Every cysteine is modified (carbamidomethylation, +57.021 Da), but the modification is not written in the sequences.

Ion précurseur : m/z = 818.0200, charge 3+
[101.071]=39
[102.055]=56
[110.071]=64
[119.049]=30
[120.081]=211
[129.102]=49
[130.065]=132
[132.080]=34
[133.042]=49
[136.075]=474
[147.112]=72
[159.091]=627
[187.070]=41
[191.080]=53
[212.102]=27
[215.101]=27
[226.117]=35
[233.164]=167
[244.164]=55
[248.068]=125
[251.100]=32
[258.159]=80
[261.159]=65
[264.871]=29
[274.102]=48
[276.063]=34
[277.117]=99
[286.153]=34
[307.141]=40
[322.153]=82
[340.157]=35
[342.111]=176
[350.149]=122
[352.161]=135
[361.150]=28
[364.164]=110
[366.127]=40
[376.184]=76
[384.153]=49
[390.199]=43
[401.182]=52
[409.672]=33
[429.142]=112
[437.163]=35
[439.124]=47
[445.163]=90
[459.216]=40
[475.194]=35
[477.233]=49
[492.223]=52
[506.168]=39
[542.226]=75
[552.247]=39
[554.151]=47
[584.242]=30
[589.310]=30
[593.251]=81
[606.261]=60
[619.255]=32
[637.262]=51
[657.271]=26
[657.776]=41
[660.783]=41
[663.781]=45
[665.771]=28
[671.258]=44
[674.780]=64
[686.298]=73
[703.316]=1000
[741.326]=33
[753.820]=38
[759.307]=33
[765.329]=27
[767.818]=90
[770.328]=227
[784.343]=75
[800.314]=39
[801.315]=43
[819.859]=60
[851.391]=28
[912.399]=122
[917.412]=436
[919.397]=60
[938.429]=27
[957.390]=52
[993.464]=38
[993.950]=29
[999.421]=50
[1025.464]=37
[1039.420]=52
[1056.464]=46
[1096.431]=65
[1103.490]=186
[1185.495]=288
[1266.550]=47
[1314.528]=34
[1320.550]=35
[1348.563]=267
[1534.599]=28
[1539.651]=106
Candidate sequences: {"FCHPELKSGEYWVDPNQGCK selected as M+1": 0.90}
Elemental formula: C108H155N29O33S2 | Bond coverage: 14 of 19 | Organism: Homo sapiens | Neutral mass: 2451.038 Da (M+1 peak) | Residues whose order the peaks leave open: F1-H3, P4-E5, S8-E10
What each peak is:
| m/z | ion |
|---|---|
| 101.07 | Q immonium |
| 102.06 | E immonium |
| 110.07 | H immonium |
| 120.08 | F immonium |
| 129.10 | y1-H2O |
| 133.04 | C(cam) immonium |
| 136.08 | Y immonium |
| 147.11 | y1 |
| 159.09 | W immonium |
| 187.07 | internal GE |
| 212.10 | internal PN |
| 215.10 | internal VD |
| 258.16 | internal WV-CO |
| 274.10 | internal SGE |
| 286.15 | internal WV |
| 307.14 | y2 |
| 322.15 | internal YW-CO |
| 350.15 | internal YW |
| 352.16 | y6++ |
| 364.16 | y3 |
| 401.18 | internal WVD |
| 409.67 | y7++ |
| 437.16 | internal SGEY |
| 445.16 | b3 |
| 475.19 | y4-NH3 |
| 492.22 | y4 |
| 552.25 | y9++ |
| 606.26 | y5 |
| 671.26 | b5 |
| 703.32 | y6 |
| 770.33 | y13++ |
| 784.34 | b6 |
| 801.32 | y7-NH3 |
| 917.41 | y8 |
| 1103.49 | y9 |
| 1266.55 | y10 |
| 1539.65 | y13 |

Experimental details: organism=Homo sapiens. Enzymatic digestion was performed using trypsin. Precursors were fragmented using HCD.